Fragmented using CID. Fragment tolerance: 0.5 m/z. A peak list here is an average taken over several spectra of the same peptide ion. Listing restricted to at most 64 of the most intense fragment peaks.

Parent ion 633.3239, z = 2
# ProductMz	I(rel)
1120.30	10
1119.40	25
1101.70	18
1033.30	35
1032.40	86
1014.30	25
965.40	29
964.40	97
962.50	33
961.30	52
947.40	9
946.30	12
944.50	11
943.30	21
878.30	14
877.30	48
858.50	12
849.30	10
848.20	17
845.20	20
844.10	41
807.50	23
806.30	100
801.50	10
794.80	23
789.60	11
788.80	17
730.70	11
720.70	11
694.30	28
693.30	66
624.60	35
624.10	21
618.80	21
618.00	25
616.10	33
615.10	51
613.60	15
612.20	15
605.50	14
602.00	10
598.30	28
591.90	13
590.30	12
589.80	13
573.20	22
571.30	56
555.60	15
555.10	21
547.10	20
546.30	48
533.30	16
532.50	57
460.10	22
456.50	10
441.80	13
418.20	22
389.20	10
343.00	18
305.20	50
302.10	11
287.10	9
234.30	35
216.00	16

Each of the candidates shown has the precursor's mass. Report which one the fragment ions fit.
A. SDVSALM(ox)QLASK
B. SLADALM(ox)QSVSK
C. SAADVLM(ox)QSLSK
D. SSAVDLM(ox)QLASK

Which one? A, SDVSALM(ox)QLASK. How many b and y ions does each candidate match? 19 for A, 6 for B, 4 for C and 14 for D.

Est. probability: 0.99
Peak identities: 216.00 is y2-H2O+; 234.30 is y2+; 287.10 is y3-H2O+; 302.10 is b3+; 305.20 is y3+; 389.20 is b4+; 418.20 is y4+; 460.10 is b5+; 532.50 is y10++; 546.30 is y5+; 555.10 is b6-H2O+; 573.20 is b6+; 589.80 is y11++; 624.60 is parent-H2O++; 693.30 is y6+; 694.30 is y6+ isotope; 806.30 is y7+; 848.20 is b8+; 849.30 is b8+ isotope; 877.30 is y8+; 878.30 is y8+ isotope; 943.30 is b9-H2O+; 961.30 is b9+; 964.40 is y9+; 965.40 is y9+ isotope; 1014.30 is b10-H2O+; 1032.40 is b10+; 1033.30 is b10+ isotope; 1119.40 is b11+; 1120.30 is b11+ isotope